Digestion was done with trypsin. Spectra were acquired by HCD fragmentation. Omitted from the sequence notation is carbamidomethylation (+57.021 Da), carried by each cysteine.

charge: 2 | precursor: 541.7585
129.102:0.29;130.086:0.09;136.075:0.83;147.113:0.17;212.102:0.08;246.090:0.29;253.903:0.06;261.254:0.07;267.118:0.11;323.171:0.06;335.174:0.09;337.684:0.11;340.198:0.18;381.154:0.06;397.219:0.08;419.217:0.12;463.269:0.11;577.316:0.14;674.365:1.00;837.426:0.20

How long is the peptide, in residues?
10 amino acid residues.

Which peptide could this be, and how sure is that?
1. GGMYPNKGMK 0.99

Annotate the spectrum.
mz,ion
129.10,y1-H2O
130.09,y1-NH3
136.08,immonium Y
147.11,y1
212.10,int PN
246.09,b3
335.17,y3
337.68,y6^2
340.20,int PNK
397.22,int PNKG
419.22,y7^2
463.27,y4
577.32,y5
674.37,y6
837.43,y7